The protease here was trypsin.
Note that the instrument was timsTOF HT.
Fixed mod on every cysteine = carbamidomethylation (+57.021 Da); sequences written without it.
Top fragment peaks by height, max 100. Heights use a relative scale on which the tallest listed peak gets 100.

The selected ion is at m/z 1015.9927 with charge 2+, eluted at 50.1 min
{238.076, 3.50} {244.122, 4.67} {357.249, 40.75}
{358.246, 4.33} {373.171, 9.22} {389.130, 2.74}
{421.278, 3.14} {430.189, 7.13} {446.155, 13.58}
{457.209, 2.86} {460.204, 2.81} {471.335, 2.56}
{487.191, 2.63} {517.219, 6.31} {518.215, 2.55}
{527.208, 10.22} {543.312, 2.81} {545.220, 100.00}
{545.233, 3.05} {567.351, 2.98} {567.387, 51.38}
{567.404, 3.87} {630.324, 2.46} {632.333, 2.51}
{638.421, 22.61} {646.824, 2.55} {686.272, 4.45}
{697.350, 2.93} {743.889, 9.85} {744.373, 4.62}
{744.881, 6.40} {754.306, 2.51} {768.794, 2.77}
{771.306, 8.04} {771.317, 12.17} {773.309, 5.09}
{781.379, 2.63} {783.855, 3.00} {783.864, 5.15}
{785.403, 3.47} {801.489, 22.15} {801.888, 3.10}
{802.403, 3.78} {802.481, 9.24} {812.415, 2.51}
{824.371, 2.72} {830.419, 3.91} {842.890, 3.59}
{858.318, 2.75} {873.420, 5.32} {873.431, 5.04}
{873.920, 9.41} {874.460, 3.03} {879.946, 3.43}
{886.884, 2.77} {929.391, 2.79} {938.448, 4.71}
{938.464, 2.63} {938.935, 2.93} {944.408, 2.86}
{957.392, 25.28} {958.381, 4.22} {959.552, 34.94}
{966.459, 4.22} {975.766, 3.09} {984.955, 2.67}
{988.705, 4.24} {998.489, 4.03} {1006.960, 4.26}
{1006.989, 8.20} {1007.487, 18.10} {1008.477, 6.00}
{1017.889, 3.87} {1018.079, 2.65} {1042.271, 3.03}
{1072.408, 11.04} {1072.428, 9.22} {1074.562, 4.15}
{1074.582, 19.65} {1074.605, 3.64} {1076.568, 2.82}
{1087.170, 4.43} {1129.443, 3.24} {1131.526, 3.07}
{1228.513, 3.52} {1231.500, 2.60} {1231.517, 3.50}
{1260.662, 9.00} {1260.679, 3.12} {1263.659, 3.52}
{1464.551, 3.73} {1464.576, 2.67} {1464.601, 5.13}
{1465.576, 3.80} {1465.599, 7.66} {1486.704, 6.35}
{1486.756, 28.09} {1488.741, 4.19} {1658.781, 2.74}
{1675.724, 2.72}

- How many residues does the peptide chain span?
  19 residues.

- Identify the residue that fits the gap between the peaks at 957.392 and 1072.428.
  A difference of 115.036 is observed; it matches aspartate (D), residue mass 115.027.

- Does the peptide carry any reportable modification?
  No, there is none to report.

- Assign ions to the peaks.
  545.220 = b6, 567.387 = y5, 357.249 = y3, 959.552 = y9, 1486.756 = y13, 957.392 = b9, 638.421 = y6, 801.489 = y7, 1074.582 = y10, 1007.487 = parent-17^2+, 771.317 = b8, 527.208 = b6-18, 743.889 = y13^2+, 873.920 = y16^2+ isotope, 373.171 = b4, 1072.428 = b10, 1260.662 = y11, 1006.989 = parent-18^2+, 1465.599 = b14 isotope, 430.189 = b5, 873.420 = y16^2+, 1464.601 = b14, 966.459 = y18^2+, 1129.443 = b11, 421.278 = internal PLPI, 389.130 = internal ESGD, 1658.781 = y15

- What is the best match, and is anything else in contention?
  VGESGDPEWDGTYAPLPIK (confidence 99%)

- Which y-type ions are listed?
  y3, y5, y6, y7, y9, y10, y11, y13, y15, y16 and y18.